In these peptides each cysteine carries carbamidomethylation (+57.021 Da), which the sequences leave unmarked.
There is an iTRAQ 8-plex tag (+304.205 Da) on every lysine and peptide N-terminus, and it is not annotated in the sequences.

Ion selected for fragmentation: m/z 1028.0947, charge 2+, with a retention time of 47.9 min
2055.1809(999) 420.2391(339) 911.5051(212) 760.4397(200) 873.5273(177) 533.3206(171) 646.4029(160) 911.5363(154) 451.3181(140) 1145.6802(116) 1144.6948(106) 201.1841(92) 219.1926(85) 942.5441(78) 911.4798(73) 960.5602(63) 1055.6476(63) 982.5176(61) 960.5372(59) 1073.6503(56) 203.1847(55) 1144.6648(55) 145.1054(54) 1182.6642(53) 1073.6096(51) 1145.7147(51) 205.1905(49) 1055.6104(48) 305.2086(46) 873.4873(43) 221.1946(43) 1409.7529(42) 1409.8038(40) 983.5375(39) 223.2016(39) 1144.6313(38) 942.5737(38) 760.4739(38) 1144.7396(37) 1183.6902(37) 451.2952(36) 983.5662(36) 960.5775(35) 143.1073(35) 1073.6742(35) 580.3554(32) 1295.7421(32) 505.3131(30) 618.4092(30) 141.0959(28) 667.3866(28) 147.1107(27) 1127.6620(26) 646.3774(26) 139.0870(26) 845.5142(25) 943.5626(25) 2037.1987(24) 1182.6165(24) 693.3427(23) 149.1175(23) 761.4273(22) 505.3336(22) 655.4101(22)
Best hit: DLLNLSLAPFSEK, 0.99
Modifications: only the fixed ones | Formula: C80[13C]14H155N21[15N]2O27 | Monoisotopic mass: 2054.1873 Da | Mass error: -6.1 ppm | Matched intensity: 62% | Backbone bonds with an ion: 11 of 12 | Protein match: Protein-glutamine gamma-glutamyltransferase 2 (TGM2, A0ABI7XYT1) | Position in protein: 617-629 | Species: Felis catus | Precursor neutral mass: 2054.175 Da | Residues the ladder does not order: P9-F10
Fragment assignments:
- 451.3181: y1+ +K
- 580.3554: y2+ +E
- 667.3866: y3+ +S
- 911.5051: y5+ +PF
- 1182.6642: y8+ +SLA
- 1295.7421: y9+ +L
- 1409.8038: y10+ +N
- 420.2391: b1+ +D
- 533.3206: b2+ +L
- 646.4029: b3+ +L
- 760.4397: b4+ +N
- 873.5273: b5+ +L
- 960.5602: b6+ +S
- 1073.6503: b7+ +L
- 1144.6948: b8+ +A
- 942.5441: b6-H2O+
- 1055.6476: b7-H2O+
- 1127.6620: b8-NH3+
- 505.3336: a2+
- 618.4092: a3+
- 2055.1809: precursor+
- 305.2086: intact tag

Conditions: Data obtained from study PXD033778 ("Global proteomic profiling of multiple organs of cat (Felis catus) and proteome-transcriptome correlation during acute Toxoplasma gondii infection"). Sample source (organism): Felis catus. Experimental condition: time: 7 days post-infection. Proteolysis was carried out with trypsin. The instrument used was TripleTOF 5600.